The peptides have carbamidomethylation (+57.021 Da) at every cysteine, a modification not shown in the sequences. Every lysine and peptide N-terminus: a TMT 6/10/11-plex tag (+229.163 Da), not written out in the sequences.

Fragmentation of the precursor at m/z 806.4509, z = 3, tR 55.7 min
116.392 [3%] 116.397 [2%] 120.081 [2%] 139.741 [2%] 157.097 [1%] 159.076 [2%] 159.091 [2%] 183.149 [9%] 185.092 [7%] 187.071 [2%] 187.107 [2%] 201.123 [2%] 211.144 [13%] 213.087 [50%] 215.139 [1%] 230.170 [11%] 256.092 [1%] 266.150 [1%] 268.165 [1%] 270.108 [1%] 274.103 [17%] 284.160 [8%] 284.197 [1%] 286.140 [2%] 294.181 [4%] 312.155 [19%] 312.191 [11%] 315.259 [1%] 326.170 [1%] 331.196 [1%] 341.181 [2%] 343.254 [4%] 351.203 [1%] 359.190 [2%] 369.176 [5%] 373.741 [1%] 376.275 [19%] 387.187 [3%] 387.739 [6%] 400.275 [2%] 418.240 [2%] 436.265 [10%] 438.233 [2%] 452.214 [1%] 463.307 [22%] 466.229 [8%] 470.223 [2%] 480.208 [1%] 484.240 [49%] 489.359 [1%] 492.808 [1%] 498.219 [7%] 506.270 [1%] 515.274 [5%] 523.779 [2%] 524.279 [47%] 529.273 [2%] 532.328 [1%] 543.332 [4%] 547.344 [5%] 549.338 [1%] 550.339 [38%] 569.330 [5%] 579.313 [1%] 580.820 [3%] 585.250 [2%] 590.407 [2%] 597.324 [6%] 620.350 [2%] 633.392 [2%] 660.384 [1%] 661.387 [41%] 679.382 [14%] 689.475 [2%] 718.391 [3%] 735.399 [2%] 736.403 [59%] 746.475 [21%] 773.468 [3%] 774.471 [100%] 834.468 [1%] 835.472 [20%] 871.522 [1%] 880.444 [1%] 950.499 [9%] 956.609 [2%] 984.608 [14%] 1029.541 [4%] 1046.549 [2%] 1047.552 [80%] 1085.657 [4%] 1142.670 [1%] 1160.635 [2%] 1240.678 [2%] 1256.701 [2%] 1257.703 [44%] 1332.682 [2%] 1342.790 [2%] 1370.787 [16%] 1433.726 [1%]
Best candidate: IGFNIPLTGDIPDVGESSK
ID confidence: 99%
Chemical formula: C103[13C]8H179N23[15N]2O34
Theoretical neutral mass: 2416.3255 Da
Share of listed intensity explained: 89%
Bond coverage: 18 of 18
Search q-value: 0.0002
Neutral mass: 2416.331 Da
Peaks accounted for: 376.28: y1, 463.31: y2, 550.34: y3, 679.38: y4, 736.40: y5, 835.47: y6, 418.24: y6 2+, 950.50: y7, 1047.55: y8, 524.28: y8 2+, 1160.64: y9, 580.82: y9 2+, 1332.68: y11, 1433.73: y12, 343.25: b1, 400.28: b2, 547.34: b3, 661.39: b4, 774.47: b5, 871.52: b6, 984.61: b7, 1085.66: b8, 1142.67: b9, 1257.70: b10, 1370.79: b11, 532.33: y3-H2O, 718.39: y5-H2O, 1029.54: y8-H2O, 515.27: y8-H2O 2+, 1240.68: b10-NH3, 315.26: a1, 633.39: a4, 746.48: a5, 956.61: a7, 1342.79: a11, 157.10: VG internal, 159.08: TG internal, 183.15: IP-CO internal, 185.09: PD-CO internal, 187.07: GE internal, 211.14: IP internal, 213.09: PD internal, 215.14: LT internal, 256.09: TGD-H2O internal, 274.10: TGD internal, 286.14: GDI internal, 294.18: PLT-H2O internal, 312.16: PDV internal, 312.19: PLT internal, 326.17: DIP internal, 369.18: PDVG internal, 387.19: LTGD internal, 484.24: PLTGD internal, 498.22: PDVGE internal, 585.25: PDVGES internal, 597.32: PLTGDI internal, 120.08: imm(F), 230.17: cleaved tag

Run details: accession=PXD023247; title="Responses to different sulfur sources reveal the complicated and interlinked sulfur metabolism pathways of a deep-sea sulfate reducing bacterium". The sample was prepared from Oceanidesulfovibrio marinus. Sample conditions: run type: fraction series; strain: CS1; material: cells. The protein sample was treated with trypsin for digestion. MS instrument: Q Exactive Plus | fragmentation: HCD.